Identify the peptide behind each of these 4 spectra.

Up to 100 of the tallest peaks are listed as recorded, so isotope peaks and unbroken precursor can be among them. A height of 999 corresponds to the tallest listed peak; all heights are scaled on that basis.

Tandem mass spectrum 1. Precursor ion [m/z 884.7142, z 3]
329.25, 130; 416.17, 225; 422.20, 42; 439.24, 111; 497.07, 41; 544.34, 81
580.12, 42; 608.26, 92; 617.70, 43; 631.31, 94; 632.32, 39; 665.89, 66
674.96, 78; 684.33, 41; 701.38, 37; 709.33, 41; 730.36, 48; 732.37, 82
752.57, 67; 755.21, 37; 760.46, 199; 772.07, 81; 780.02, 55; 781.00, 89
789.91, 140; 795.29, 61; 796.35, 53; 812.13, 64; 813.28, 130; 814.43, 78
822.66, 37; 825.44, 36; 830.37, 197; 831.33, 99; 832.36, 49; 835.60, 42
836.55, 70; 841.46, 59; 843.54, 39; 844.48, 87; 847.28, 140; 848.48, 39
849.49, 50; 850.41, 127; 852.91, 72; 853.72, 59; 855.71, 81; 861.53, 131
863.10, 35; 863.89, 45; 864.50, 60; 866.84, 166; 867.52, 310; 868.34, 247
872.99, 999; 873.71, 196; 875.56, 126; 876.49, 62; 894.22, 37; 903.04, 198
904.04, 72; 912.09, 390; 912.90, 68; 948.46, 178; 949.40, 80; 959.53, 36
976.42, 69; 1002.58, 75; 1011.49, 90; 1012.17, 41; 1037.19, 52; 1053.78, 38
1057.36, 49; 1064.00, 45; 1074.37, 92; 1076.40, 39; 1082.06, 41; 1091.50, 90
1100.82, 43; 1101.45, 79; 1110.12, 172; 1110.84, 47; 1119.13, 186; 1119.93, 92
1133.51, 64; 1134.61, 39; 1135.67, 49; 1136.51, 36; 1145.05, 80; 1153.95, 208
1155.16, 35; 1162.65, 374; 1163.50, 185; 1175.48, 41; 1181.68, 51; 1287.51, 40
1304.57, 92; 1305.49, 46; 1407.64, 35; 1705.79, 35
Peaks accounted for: 329.25 [y3]; 416.17 [y4]; 544.34 [y5]; 631.31 [y6]; 632.32 [y6 isotope]; 674.96 [y13++]; 684.33 [b7-NH3]; 701.38 [b7]; 732.37 [y7]; 760.46 [b14++]; 781.00 [y15-H2O++]; 789.91 [y15++]; 813.28 [b8-NH3]; 814.43 [b8-NH3 isotope]; 830.37 [b8]; 831.33 [b8 isotope]; 847.28 [y8]; 848.48 [y8 isotope]; 852.91 [b16++]; 903.04 [y17-H2O++]; 912.09 [y17++]; 948.46 [y9]; 949.40 [y9 isotope]; 976.42 [y18++]; 1011.49 [b19++]; 1074.37 [b10]; 1110.12 [b21-H2O++]; 1119.13 [b21++]; 1133.51 [y11]; 1134.61 [y11 isotope]; 1153.95 [b22-H2O++ or b22-NH3++]; 1162.65 [b22++]; 1175.48 [b11]; 1287.51 [b12-NH3]; 1304.57 [b12]; 1305.49 [b12 isotope]
Interpretation: QTNQGGDEPFTENTGQTDTSQSPGR (0.99)
Precursor error: -4.7 ppm; Measured neutral mass: 2651.121 Da; Stretches of unproven order: Q1-D7, P9-F10, N13-T14, G15-Q16, P23-R25

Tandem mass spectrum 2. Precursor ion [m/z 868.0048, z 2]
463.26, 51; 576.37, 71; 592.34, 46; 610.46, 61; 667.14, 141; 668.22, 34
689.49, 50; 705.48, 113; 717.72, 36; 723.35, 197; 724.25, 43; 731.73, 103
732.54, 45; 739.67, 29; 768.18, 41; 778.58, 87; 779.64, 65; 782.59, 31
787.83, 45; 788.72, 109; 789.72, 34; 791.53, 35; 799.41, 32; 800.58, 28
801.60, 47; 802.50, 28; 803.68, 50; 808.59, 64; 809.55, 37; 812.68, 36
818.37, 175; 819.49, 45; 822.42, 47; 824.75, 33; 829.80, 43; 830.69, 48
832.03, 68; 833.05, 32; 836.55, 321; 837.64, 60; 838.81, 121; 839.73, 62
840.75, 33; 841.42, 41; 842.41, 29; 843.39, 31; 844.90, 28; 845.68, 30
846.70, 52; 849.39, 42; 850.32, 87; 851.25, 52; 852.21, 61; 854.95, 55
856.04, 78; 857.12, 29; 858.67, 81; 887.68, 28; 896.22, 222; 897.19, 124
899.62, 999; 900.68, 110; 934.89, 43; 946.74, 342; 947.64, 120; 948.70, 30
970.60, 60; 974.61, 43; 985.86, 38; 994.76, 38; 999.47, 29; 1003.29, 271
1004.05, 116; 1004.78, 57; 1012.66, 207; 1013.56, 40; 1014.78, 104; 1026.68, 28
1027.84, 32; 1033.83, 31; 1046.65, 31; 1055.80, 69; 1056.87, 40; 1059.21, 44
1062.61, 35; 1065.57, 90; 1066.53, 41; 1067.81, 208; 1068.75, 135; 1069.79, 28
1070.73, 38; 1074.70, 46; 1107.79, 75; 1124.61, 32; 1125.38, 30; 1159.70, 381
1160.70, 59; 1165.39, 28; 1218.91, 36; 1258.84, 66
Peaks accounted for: 689.49 [y6]; 705.48 [b6-H2O]; 723.35 [b6]; 724.25 [b6 isotope]; 818.37 [b7-H2O]; 819.49 [b7-H2O isotope]; 836.55 [b7]; 837.64 [b7 isotope]; 899.62 [y8]; 900.68 [y8 isotope]; 1012.66 [y9]; 1013.56 [y9 isotope]; 1046.65 [b9]; 1159.70 [y10]; 1160.70 [y10 isotope]; 1258.84 [y11]
Interpretation: ISFEVFIPILQTISK (0.99)
Precursor error: -1.0 ppm; Measured neutral mass: 1733.995 Da; Stretches of unproven order: I1-E4, P8-I9, L10-K15

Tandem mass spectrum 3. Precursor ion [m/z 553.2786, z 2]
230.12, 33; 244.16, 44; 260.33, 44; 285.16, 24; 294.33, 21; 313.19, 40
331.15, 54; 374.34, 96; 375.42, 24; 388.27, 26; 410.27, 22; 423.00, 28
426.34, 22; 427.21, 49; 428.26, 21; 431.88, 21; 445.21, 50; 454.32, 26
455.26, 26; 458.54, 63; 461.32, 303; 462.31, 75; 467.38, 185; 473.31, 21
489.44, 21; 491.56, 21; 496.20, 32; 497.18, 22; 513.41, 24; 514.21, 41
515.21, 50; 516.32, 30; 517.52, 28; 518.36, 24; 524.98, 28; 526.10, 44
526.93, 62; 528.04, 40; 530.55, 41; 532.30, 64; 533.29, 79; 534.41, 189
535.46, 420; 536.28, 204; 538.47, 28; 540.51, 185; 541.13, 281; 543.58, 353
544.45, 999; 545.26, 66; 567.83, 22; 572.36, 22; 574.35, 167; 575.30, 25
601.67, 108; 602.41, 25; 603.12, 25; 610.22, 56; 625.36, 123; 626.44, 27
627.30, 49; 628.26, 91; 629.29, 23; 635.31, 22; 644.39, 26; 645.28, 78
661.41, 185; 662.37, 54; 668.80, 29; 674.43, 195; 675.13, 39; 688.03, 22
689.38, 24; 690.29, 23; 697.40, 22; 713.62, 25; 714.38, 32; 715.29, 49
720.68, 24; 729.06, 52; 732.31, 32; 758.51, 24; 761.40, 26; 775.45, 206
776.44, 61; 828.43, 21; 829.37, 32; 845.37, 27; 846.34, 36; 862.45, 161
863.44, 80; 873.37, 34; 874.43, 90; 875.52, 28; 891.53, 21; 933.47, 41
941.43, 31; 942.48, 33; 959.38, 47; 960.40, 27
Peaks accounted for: 244.16 [b3]; 313.19 [b4-H2O]; 331.15 [b4]; 374.34 [y3]; 375.42 [y3 isotope]; 427.21 [b5-H2O]; 445.21 [b5]; 461.32 [y4]; 462.31 [y4 isotope]; 467.38 [y9++]; 514.21 [b6-H2O]; 515.21 [b6-NH3]; 532.30 [b6]; 544.45 [parent-H2O++]; 574.35 [y5]; 575.30 [y5 isotope]; 627.30 [b7-H2O]; 628.26 [b7-NH3]; 629.29 [b7-NH3 isotope]; 644.39 [y6-NH3]; 645.28 [b7]; 661.41 [y6]; 662.37 [y6 isotope]; 714.38 [b8-H2O]; 715.29 [b8-NH3]; 732.31 [b8]; 775.45 [y7]; 776.44 [y7 isotope]; 828.43 [b9-H2O]; 829.37 [b9-NH3]; 846.34 [b9]; 862.45 [y8]; 863.44 [y8 isotope]; 933.47 [y9]; 941.43 [b10-H2O]; 942.48 [b10-NH3]; 959.38 [b10]; 960.40 [b10 isotope]
Interpretation: GDASNSLSNLK (0.99)
Precursor error: +1.4 ppm; Measured neutral mass: 1104.543 Da; Stretches of unproven order: G1-D2

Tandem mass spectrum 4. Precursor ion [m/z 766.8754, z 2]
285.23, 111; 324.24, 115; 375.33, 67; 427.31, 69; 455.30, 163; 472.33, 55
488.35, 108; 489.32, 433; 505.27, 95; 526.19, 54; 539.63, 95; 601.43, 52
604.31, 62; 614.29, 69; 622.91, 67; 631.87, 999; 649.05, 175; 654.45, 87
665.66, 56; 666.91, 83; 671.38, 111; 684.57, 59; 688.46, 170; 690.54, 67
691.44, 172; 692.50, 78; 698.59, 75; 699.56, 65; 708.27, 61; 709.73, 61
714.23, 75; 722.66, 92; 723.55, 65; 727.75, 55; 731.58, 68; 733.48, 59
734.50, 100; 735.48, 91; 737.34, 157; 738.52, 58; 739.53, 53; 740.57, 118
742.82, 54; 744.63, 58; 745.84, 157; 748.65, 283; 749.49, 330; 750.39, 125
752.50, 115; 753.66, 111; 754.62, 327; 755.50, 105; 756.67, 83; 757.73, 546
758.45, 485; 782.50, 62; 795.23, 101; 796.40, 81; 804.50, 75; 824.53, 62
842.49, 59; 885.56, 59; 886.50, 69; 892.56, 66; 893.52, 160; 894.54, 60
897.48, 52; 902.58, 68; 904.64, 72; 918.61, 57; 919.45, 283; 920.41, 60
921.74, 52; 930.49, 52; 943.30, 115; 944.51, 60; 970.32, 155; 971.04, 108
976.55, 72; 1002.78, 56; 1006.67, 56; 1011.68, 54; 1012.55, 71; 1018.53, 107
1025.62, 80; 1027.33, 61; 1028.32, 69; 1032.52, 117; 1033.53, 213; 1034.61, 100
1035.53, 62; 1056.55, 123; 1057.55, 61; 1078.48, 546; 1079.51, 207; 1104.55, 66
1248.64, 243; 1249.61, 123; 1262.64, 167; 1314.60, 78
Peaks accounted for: 285.23 [b2]; 324.24 [b3-H2O]; 375.33 [y3]; 427.31 [a4]; 455.30 [b4]; 737.34 [y6]; 738.52 [y6 isotope]; 757.73 [parent-H2O++]; 1012.55 [b9-H2O]; 1078.48 [y9]; 1079.51 [y9 isotope]; 1248.64 [y11]; 1249.61 [y11 isotope]
Interpretation: HFGLPEDYAQLSR (0.90)
Precursor error: -3.7 ppm; Measured neutral mass: 1531.736 Da; Stretches of unproven order: H1-F2, G3-L4, P5-D7, Y8-Q10, L11-R13

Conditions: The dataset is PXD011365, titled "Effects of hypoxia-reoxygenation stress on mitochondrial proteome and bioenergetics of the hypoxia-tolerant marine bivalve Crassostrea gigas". Sample source (organism): Magallana gigas. The study asks how hypoxia-reoxygenation stress changes mitochondrial function and the mitochondrial proteome and phosphoproteome of the hypoxia-tolerant Pacific oyster. Gill mitochondria from oysters exposed to normoxia (control), 24 h hypoxia, or hypoxia followed by 1 h reoxygenation were analysed. Total mitochondrial proteome (n=3 per condition) and phosphoprotein-enriched fractions (n=5 per condition) were measured. Cleavage enzyme: trypsin. The fragment scans are low resolution (about ±0.5 m/z).